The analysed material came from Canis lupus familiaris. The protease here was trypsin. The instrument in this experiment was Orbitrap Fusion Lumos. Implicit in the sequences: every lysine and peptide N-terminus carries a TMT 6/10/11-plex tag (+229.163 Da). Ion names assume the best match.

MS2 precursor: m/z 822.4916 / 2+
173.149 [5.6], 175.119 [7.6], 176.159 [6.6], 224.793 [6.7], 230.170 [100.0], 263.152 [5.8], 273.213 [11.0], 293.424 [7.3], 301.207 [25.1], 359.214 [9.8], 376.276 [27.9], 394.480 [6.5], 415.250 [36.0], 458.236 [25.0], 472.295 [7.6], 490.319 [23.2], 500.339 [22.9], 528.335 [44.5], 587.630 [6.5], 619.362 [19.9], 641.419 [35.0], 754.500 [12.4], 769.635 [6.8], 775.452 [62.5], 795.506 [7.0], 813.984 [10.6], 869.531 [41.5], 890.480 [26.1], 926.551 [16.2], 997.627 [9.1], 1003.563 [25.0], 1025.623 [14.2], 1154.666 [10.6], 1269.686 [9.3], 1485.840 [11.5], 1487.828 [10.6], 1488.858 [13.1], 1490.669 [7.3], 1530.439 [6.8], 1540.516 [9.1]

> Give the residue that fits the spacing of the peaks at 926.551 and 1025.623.
The spacing of 99.072 matches valine (V), whose residue mass is 99.068.

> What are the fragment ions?
y1 +K 376.276; y2 +N 490.319; y3 +E 619.362; y5 +GV 775.452; y6 +D 890.480; y7 +L 1003.563; b1 +A 301.207; b2 +N 415.250; b3 +L 528.335; b4 +L 641.419; b5 +L 754.500; b6 +D 869.531; b7 +G 926.551; b8 +V 1025.623; b9 +E 1154.666; a1 273.213; a3 500.339; a8 997.627; p-NH3++ 813.984; tag ion 230.170

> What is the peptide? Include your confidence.
ANLLLDGVENK
How sure: 99%

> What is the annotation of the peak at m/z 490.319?
Peak m/z 490.319 -> y2: the last 2 residues (NK), charge 1+.

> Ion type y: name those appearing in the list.
y1, y2, y3, y5, y6 and y7.

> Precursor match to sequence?
Calculated m/z: 822.4903; error: +1.6 ppm.

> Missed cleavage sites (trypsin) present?
No missed cleavages.